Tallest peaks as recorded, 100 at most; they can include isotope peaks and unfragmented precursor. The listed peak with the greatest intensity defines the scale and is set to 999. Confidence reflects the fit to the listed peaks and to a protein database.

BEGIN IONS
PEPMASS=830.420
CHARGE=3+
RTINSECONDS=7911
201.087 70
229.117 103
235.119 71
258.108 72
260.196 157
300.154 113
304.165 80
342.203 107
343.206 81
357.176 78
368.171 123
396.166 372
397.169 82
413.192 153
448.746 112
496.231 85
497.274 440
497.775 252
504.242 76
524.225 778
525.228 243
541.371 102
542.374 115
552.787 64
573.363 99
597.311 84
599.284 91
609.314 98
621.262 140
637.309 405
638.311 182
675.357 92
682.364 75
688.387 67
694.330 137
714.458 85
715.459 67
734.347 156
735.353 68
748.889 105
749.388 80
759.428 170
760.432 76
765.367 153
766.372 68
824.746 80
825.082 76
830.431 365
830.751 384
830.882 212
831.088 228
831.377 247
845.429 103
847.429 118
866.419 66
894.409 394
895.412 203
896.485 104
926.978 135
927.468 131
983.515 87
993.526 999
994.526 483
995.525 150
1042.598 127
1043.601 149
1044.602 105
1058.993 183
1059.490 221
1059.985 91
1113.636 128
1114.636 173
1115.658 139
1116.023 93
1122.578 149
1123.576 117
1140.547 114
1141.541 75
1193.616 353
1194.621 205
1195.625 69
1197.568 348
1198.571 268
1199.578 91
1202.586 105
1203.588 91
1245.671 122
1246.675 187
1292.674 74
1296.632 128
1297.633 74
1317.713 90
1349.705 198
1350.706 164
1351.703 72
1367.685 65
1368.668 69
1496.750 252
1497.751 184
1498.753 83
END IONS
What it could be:
  (pyro)-QFHQIGAEVFGVAEPHADAEIIK - very strong, 99%
PTMs: cyclisation to pyroglutamate on the N-terminus; Monoisotopic mass: 2488.2387 Da; Intensity explained: 70%; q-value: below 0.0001; Stretches of unproven order: Q1-H3, A19-E20, I22-K23
Ions assigned:
mz,ion
993.526,y9
524.225,b4
994.526,y9 13C
497.274,y9++
637.309,b5
894.409,b8
396.166,b3
1193.616,y11
1197.568,b11
1198.571,b11 13C
497.775,y9++ 13C
525.228,b4 13C
1059.490,b20++ 13C
1194.621,y11 13C
895.412,b8 13C
1349.705,y13
1058.993,b20++
638.311,b5 13C
759.428,y7
1350.706,y13 13C
260.196,y2
413.192,FHQ internal
765.367,b7
995.525,y9 13C2
1122.578,y10
621.262,PHADAE internal
694.330,b6
926.978,y18++
1296.632,b12
368.171,a3
1123.576,y10 13C
1140.547,b10
300.154,AEV internal
448.746,y8++
748.889,y14++
896.485,y8
229.117,EV internal
573.363,y5
609.314,a5
675.357,y13++
1199.578,b11 13C2
1059.985,b20++ 13C2
599.284,b11++
983.515,y19++
496.231,a4
597.311,y11++
397.169,b3 13C
304.165,VFG internal
749.388,y14++ 13C
824.746,prec-NH3+++
357.176,GAEV internal
760.432,y7 13C
825.082,prec-NH3+++ 13C
1141.541,b10 13C
1292.674,y12
1297.633,b12 13C
1351.703,y13 13C2
258.108,GAE internal
235.119,PH internal
201.087,AE internal
1195.625,y11 13C2
766.372,b7 13C
688.387,y6
866.419,a8
1367.685,b13
552.787,y10-H2O++

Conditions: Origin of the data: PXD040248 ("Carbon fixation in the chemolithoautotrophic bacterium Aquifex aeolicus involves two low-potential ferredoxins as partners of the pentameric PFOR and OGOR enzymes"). Material from Aquifex aeolicus was analysed. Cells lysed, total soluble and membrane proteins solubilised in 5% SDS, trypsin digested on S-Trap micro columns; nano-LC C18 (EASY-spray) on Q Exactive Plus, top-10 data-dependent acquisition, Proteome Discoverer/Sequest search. Proteins were digested with trypsin. MS/MS fragmentation: HCD.